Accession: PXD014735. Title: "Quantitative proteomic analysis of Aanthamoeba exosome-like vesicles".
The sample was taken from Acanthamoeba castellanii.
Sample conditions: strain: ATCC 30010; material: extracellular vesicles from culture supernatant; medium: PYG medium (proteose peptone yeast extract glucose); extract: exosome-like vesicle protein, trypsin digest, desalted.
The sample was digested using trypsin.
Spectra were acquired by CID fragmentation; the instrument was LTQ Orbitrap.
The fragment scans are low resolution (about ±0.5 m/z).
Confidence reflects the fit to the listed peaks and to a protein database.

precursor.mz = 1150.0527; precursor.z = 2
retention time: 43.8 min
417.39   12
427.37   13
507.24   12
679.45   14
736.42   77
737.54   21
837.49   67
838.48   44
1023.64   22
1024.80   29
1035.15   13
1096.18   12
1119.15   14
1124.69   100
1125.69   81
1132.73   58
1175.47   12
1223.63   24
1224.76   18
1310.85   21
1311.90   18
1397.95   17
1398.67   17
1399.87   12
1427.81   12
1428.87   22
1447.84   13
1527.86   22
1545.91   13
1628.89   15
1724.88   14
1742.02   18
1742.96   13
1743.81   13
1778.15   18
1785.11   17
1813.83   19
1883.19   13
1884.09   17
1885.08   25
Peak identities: 417.39 = y3 | 679.45 = y5 | 736.42 = y6 | 837.49 = y7 | 1023.64 = y8 | 1124.69 = y9 | 1223.63 = y10 | 1310.85 = y11 | 1397.95 = y12 | 1742.02 = y15 | 1884.09 = y17 | 1175.47 = b12 | 1883.19 = b18 | 1724.88 = y15-NH3 | 1545.91 = b15-H2O | 737.54 = y6 iso1 | 838.48 = y7 iso1 | 1125.69 = y9 iso1 | 1224.76 = y10 iso1 | 1311.90 = y11 iso1 | 1742.96 = y15 iso1 | 1885.08 = y17 iso1
Candidates:
#1 TSNIAANTESSVTWTGYVQNR (prob. 0.99)
PTMs: none; Chemical formula: C97H151N29O36; Explained intensity: 67%; Bond coverage: 11 of 20; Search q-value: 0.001; Termini: one end was not made by the enzyme; Order not fixed by the main ion series: T1-I4, N7-E9, Y17-V18, Q19-R21